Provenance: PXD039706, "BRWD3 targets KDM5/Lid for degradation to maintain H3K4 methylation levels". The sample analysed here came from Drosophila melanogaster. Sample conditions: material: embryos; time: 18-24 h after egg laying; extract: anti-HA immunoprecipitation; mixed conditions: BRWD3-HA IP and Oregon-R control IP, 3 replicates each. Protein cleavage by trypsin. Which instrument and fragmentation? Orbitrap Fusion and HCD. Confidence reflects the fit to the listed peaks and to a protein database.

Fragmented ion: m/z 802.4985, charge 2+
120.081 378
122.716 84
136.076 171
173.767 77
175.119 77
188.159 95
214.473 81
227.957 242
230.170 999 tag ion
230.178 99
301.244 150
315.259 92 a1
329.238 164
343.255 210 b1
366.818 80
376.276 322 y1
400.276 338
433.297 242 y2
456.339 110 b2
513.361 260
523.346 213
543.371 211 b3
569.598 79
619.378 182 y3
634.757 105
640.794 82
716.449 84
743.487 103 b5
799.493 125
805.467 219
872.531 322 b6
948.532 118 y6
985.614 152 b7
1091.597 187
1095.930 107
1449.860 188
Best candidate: [TMT6plex]-IISLSELWGK[TMT6plex] (confidence 99%)
Mods: a TMT 6/10/11-plex tag on the N-terminus and a TMT 6/10/11-plex tag on K10
Formula: C70[13C]8H128N14[15N]2O19
Bonds covered: 9 of 9
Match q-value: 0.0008
Organism: Drosophila melanogaster
Order not shown by the fragments: none